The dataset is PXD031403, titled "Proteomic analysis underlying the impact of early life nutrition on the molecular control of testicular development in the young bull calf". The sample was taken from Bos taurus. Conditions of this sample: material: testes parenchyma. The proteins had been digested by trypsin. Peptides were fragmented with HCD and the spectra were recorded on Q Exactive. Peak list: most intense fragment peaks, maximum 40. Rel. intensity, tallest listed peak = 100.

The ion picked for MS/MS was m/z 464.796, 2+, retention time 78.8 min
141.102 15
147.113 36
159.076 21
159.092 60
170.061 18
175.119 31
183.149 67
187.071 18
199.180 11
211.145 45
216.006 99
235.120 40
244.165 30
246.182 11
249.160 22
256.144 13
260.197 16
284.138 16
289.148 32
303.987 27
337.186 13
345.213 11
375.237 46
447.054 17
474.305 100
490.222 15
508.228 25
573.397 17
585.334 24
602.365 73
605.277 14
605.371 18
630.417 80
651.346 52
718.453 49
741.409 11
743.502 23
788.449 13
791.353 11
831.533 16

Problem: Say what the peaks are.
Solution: 147.113 y1+, 244.165 y2+, 345.213 y3+, 605.371 y5+, 718.453 y6+, 831.533 y7+, 211.145 b2+, 183.149 a2+

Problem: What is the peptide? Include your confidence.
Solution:
  PLIIFTPK (99%)